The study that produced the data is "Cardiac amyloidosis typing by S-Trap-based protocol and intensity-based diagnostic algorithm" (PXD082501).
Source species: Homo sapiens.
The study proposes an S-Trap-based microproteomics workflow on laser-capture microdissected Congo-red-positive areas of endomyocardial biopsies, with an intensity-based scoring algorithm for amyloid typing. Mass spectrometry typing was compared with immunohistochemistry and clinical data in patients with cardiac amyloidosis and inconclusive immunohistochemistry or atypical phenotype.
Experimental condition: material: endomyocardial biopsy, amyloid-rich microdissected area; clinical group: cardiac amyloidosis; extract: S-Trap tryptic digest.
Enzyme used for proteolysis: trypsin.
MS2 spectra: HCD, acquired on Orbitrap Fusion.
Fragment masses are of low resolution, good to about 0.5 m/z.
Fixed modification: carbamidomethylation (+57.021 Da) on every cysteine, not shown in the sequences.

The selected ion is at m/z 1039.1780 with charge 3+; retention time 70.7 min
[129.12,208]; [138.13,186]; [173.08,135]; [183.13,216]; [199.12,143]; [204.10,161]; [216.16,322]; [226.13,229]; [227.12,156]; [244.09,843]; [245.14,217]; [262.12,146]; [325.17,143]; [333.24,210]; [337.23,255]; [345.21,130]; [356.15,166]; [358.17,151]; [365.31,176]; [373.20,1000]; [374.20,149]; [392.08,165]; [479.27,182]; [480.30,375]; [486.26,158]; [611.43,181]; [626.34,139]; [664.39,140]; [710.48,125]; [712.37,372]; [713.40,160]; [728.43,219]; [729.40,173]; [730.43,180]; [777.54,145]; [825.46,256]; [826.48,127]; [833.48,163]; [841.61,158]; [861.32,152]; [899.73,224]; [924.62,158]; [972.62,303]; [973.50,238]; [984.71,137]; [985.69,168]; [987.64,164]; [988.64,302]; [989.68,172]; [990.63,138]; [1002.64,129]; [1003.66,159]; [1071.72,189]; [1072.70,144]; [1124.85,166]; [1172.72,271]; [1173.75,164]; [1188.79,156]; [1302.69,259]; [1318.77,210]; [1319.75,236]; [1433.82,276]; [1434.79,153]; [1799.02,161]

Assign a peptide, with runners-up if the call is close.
{"NEEIDEM(+15.99)IKEAPGPINFTVFLTMFGEK": 0.98}

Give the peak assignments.
y1-18 129.12, a2 216.16, b2-18 226.13, b2 244.09, y3 333.24, a3 345.21, b3-17 356.15, b3 373.20, b3 13C 374.20, y4 480.30, b4 486.26, y5 611.43, y6 712.37, y6 13C 713.40, b6 730.43, y7 825.46, y7 13C 826.48, y16^2+ 899.73, y8 or b17^2+ 972.62, y9 1071.72, y10 1172.72, y10 13C 1173.75, y11-17 1302.69, b23^2+ or b11 1318.77, y11 1319.75, y12 1433.82, y12 13C 1434.79

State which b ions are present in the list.
b2, b3, b4 and b6.

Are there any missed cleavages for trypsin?
1 altogether: after K9.

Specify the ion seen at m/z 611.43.
At m/z 611.43 the ion is y5, which denotes the last 5 residues (MFGEK), charge 1+.

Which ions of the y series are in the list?
y3, y4, y5, y6, y7, y9, y10, y11, y12 and y16.